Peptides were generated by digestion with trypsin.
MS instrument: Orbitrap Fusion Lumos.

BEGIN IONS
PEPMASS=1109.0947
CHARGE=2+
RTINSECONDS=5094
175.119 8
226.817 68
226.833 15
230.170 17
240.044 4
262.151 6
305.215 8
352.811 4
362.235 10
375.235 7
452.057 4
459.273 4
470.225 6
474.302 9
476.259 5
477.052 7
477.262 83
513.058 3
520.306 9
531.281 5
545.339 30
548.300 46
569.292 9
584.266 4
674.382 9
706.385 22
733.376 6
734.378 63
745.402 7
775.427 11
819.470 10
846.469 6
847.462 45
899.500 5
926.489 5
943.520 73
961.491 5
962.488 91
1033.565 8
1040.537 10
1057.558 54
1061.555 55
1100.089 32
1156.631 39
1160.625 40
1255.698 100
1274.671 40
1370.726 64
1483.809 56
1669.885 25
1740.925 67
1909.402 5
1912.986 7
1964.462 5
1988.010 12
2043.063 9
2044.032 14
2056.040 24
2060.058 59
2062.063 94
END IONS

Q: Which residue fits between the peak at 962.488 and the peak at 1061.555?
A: A residue mass of 99.068, that of valine (V), matches the observed gap of 99.067.

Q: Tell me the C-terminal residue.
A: R, that is, arginine.

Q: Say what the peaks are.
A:
- 175.119: y1 +R
- 262.151: y2 +S
- 375.235: y3 +I
- 474.302: y4 +V
- 545.339: y5 +A
- 674.382: y6 +E
- 775.427: y7 +T
- 846.469: y8 +A
- 943.520: y9 +P
- 1057.558: y10 +N
- 1156.631: y11 +V
- 1255.698: y12 +V
- 1370.726: y13 +D
- 1483.809: y14 +I
- 1669.885: y15 +W
- 1740.925: y16 +A
- 362.235: b1 +[+304.2071]-G
- 477.262: b2 +D
- 548.300: b3 +A
- 734.378: b4 +W
- 847.462: b5 +I
- 962.488: b6 +D
- 1061.555: b7 +V
- 1160.625: b8 +V
- 1274.671: b9 +N
- 2043.063: b17
- 926.489: y9-NH3
- 1040.537: y10-NH3
- 520.306: a3
- 706.385: a4
- 819.470: a5
- 1033.565: a7
- 1100.089: parent-H2O^2+
- 470.225: PATEA internal
- 569.292: PATEAV internal
- 305.215: cleaved tag

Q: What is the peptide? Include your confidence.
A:
- [+304.2071]-GDAWIDVVNPATEAVISR (confidence 99%)

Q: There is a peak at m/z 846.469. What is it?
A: m/z: 846.469 | Ion: y8 | Description: the last 8 residues (ATEAVISR), charge 1+

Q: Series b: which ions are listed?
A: b1, b2, b3, b4, b5, b6, b7, b8, b9 and b17.

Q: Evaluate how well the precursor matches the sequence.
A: Taking 1109.0954 as the calculated m/z, the error equals -0.6 ppm.

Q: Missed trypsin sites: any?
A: Missed cleavages: none.